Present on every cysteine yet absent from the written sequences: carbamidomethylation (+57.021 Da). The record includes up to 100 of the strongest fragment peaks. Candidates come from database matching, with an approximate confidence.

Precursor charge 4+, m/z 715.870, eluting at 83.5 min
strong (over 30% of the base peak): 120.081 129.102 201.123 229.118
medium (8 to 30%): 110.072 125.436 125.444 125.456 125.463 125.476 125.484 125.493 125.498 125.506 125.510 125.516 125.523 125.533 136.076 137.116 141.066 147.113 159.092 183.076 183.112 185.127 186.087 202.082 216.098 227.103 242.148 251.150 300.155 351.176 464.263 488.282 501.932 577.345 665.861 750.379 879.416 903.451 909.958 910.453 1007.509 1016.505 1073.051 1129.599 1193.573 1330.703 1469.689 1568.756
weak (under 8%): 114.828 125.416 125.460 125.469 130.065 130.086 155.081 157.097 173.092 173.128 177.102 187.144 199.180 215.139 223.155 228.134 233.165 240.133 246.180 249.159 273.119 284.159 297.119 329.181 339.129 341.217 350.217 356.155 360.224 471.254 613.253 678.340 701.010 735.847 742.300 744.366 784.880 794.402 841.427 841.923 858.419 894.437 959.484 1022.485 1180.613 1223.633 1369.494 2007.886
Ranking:
- VEANSTLLNVHIVFEGEKEFDQNVK picked at isotope +1 | fairly high
Chemical formula: C127H199N33O42; Calculated mass: 2858.4450 Da; Intensity explained: 54%; Bonds covered: 19 of 24; Measured neutral mass: 2859.451 Da (M+1 peak); Residues the ladder does not order: V1-E2, S5-T6, F14-E15, G16-E17, F20-D21
Labelled peaks:
110.072 → immonium H
120.081 → immonium F
129.102 → y1-H2O
130.086 → y1-NH3
147.113 → y1
186.087 → int. AN
187.144 → int. TL-CO
201.123 → a2
202.082 → int. NS
215.139 → int. TL
223.155 → int. HI-CO
228.134 → int. LN
229.118 → b2
246.180 → y2
251.150 → int. HI
273.119 → int. ANS
300.155 → b3
341.217 → int. LLN
350.217 → int. VHI
351.176 → int. NVH
360.224 → y3
464.263 → int. LNVH
471.254 → y4-NH3
488.282 → y4
750.379 → y6
784.880 → y13^2
841.427 → y14^2
841.923 → y14^2+i
879.416 → y7
909.958 → y15^2
910.453 → y15^2+i
959.484 → y16^2
1007.509 → y8
1016.505 → y17^2
1073.051 → y18^2
1129.599 → y19^2
1193.573 → y10
1223.633 → y21^2
1469.689 → y12
1568.756 → y13

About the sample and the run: The material is from Homo sapiens. Recorded for this sample: material: Burkitt lymphoma cells; extract: whole proteome; method: Q Exactive LC-MS/MS. enzyme=trypsin. Fragmentation technique: HCD.